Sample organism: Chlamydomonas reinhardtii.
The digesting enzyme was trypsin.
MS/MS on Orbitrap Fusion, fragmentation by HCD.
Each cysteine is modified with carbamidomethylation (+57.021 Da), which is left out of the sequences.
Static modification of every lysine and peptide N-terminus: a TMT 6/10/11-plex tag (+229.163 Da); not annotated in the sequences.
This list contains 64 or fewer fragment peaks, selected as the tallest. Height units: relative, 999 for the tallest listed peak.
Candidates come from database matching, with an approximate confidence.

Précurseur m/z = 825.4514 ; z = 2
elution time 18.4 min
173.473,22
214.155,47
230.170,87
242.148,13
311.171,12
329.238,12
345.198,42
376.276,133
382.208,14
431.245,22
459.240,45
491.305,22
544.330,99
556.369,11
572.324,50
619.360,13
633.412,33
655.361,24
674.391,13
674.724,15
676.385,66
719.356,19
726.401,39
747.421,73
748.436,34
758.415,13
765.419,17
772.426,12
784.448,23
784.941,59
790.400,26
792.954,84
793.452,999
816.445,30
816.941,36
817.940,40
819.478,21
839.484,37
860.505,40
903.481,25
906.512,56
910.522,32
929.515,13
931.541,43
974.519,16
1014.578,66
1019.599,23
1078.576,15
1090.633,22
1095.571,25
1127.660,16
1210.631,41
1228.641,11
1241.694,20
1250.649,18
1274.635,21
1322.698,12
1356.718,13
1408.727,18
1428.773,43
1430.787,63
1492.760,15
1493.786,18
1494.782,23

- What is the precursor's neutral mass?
  Take the m/z, subtract 1.00728, multiply what remains by 2, and you get 1648.888 Da.

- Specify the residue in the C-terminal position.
  Lysine (K).

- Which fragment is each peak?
  376.28,y1 +K
491.31,y2 +D
619.36,y3 +Q
676.39,y4 +G
747.42,y5 +A
860.51,y6 +L
931.54,y7 +A
1078.58,y8 +M(+15.99)
345.20,b1 +D
459.24,b2 +N
572.32,b3 +I
719.36,b4 +M(+15.99)
790.40,b5 +A
903.48,b6 +L
974.52,b7 +A
1274.64,b10 +GQD
1014.58,y8-CH4SO
1127.66,y9-CH4SO
655.36,b4-CH4SO
726.40,b5-CH4SO
839.48,b6-CH4SO
910.52,b7-CH4SO
1210.63,b10-CH4SO
431.25,a2
544.33,a3
793.45,precursor-CH4SO^2
816.45,precursor-H2O^2
816.94,precursor-NH3^2
242.15,internal-LAG
230.17,cleaved tag

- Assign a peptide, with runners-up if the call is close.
  DNIM(+15.99)ALAGQDK
Probability correct: 99%

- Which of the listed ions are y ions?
  y1, y2, y3, y4, y5, y6, y7 and y8.

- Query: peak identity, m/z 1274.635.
  Assignment for m/z 1274.635: b10, i.e. the first 10 residues (DNIMALAGQD), charge 1+.

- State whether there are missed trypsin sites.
  There are none.